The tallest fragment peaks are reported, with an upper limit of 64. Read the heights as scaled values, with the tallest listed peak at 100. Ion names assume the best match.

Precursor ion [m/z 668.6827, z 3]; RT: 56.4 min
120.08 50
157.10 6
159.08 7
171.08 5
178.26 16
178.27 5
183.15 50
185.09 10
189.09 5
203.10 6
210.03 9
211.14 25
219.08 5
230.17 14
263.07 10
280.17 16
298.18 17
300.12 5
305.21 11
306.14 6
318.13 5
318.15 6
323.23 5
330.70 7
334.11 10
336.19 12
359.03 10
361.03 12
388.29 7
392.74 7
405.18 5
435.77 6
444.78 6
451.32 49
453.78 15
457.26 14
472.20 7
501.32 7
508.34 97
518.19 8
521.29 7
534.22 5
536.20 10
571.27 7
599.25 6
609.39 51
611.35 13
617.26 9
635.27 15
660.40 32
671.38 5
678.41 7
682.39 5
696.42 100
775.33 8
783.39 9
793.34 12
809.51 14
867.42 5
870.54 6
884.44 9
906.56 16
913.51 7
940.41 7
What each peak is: [(451.32, "y(1)"), (508.34, "y(2)"), (609.39, "y(3)"), (696.42, "y(4)"), (809.51, "y(5)"), (906.56, "y(6)"), (453.78, "y(6)²⁺"), (203.10, "b(2)"), (318.13, "b(3)"), (536.20, "b(5)"), (635.27, "b(6)"), (793.34, "b(8)"), (940.41, "b(9)"), (678.41, "y(4)-H2O"), (444.78, "y(6)-H2O²⁺"), (185.09, "b(2)-H2O"), (300.12, "b(3)-H2O"), (472.20, "b(5)-CH4SO"), (518.19, "b(5)-H2O"), (571.27, "b(6)-CH4SO"), (617.26, "b(6)-H2O"), (775.33, "b(8)-H2O"), (159.08, "internal TG"), (171.08, "internal ST-H2O"), (183.15, "internal PL-CO"), (189.09, "internal ST"), (211.14, "internal PL"), (219.08, "internal M[+15.9949]A"), (263.07, "internal DM[+15.9949]"), (280.17, "internal SPL-H2O"), (298.18, "internal SPL"), (306.14, "internal TGF"), (318.15, "internal M[+15.9949]AV"), (334.11, "internal DM[+15.9949]A"), (120.08, "imm. F"), (305.21, "cleaved tag")]
Plausible peptides:
1) TTDM[+15.9949]AVTGFASPLSTGK[+304.2071] (confident)
Modifications: oxidation on M4 and a TMTpro tag on K17
Chemical formula: C80[13C]7H143N19[15N]2O30S
Matched intensity: 73%
Source protein: Collagen alpha-1(XV) chain (Col15a1, O35206)
Location: 1323-1339
Order taken from the database: M4-A5, T7-G8, A10-S11

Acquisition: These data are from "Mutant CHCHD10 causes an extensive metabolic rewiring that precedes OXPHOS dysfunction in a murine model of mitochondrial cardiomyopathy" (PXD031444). Sample: Mus musculus. Experimental condition: material: heart. The peptides come from proteins digested with trypsin. The instrument was Orbitrap Fusion Lumos, and the fragmentation method was HCD.